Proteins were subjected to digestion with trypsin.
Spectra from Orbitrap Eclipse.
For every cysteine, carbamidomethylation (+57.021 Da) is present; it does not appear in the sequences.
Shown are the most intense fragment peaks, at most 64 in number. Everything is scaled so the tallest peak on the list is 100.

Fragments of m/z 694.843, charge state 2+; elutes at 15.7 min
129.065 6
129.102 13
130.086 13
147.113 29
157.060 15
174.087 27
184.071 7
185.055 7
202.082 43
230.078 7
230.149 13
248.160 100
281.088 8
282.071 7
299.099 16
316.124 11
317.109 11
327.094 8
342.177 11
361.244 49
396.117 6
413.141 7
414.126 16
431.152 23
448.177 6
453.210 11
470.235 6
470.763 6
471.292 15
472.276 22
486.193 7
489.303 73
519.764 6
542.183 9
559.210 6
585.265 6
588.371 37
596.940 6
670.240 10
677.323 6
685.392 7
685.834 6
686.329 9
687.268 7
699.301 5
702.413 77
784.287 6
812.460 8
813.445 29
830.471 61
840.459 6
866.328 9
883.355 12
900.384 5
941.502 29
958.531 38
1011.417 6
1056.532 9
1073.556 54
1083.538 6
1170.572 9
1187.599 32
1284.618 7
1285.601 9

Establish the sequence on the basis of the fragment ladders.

Precursor neutral mass is 1387.671 Da (m/z 694.843, charge state 2+).

y-ion ladder, read starting at the C-terminus, from H2O plus a proton (19.018):
y1 147.113: +128.095 = K
y2 248.160: +101.047 = T
y3 361.244: +113.084 = L/I
y4 489.303: +128.059 = Q
y5 588.371: +99.068 = V
y6 702.413: +114.042 = N
y7 830.471: +128.058 = Q
y8 958.531: +128.060 = Q
y9 1073.556: +115.025 = D
y10 1187.599: +114.043 = N
From the final y ion to the full peptide (MH+): 201.08 = tentatively N + S, order unknown

From a start of one proton (1.007), the b ions read from the N-terminal end:
b2 202.082: +201.075 = tentatively N + S, order unknown
b3 316.124: +114.042 = N
b4 431.152: +115.028 = D
b5 559.210: +128.058 = Q
b6 687.268: +128.058 = Q
b8 900.384: +213.116 = tentatively G + R, or N + V, order unknown

What the steps support is [201.075 Da]NDQQNVQLTK; they leave the rest open. Mass does not tell L from I, so L stands for either.

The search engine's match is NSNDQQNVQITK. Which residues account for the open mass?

- NS: calculated 201.075, observed 201.075
The whole peptide comes to 1387.669 Da, against 1387.671 measured.

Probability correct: 0.99
Assigned peaks:
mz,ion
129.10,y1-H2O
130.09,y1-NH3
147.11,y1
174.09,a2
184.07,b2-H2O
185.06,b2-NH3
202.08,b2
230.08,int. ND
230.15,y2-H2O
248.16,y2
299.10,b3-NH3
316.12,b3
317.11,int. SND
342.18,int. QNV
361.24,y3
413.14,b4-H2O
414.13,b4-NH3
431.15,b4
470.24,int. QQNV
470.76,y8-H2O^2
471.29,y4-H2O
472.28,y4-NH3
486.19,int. NDQQ
489.30,y4
542.18,b5-NH3
559.21,b5
588.37,y5
670.24,b6-NH3
685.39,y6-NH3
685.83,precursor-H2O^2
686.33,precursor-NH3^2
687.27,b6
702.41,y6
784.29,b7-NH3
812.46,y7-H2O
813.45,y7-NH3
830.47,y7
883.36,b8-NH3
900.38,b8
941.50,y8-NH3
958.53,y8
1011.42,b9-NH3
1056.53,y9-NH3
1073.56,y9
1170.57,y10-NH3
1187.60,y10